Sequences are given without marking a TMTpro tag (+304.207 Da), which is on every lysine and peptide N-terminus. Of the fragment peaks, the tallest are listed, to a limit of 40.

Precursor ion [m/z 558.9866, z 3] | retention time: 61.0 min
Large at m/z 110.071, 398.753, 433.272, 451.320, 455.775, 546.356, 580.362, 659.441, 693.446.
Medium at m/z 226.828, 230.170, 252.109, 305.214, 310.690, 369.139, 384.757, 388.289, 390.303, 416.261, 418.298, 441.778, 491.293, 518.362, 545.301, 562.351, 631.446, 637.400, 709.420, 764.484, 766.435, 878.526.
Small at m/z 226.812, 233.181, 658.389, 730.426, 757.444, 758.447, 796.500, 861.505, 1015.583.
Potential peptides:
1) IYQGSGQWK (high, 95%)
2) IQYGSGQWK (very low, 5%)
The order of two neighbouring residues is in doubt.
Modifications: only the fixed ones
Molecular formula: C65[13C]14H121N15[15N]4O20
Calculated mass: 1673.9386 Da
Share of listed intensity explained: 21%
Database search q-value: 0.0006
Protein match: diguanylate cyclase (Bd3766, Q6MGZ9)
Position in protein: 356-364
Order taken from the database: Y2-Q3, S5-Q7
Interpreted peaks (best match): 305.214 -> cleaved tag, 310.690 -> y2-NH3^2, 390.303 -> a1, 418.298 -> b1, 451.320 -> y1, 637.400 -> y2, 709.420 -> b3, 766.435 -> b4
Another precursor seems to contribute: QLLHNALEK, 3+, precursor 558.68. Ions: 546.356 -> b2, 580.362 -> y2, 659.441 -> b3, 693.446 -> y3, 764.484 -> y4, 796.500 -> b4, 878.526 -> y5, 1015.583 -> y6

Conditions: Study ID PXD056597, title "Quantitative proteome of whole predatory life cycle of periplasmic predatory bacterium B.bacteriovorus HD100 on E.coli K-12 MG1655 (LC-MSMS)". Source species: Bdellovibrio bacteriovorus HD100. Digestion enzyme: trypsin. Mass spectrometer used: Orbitrap Fusion Lumos.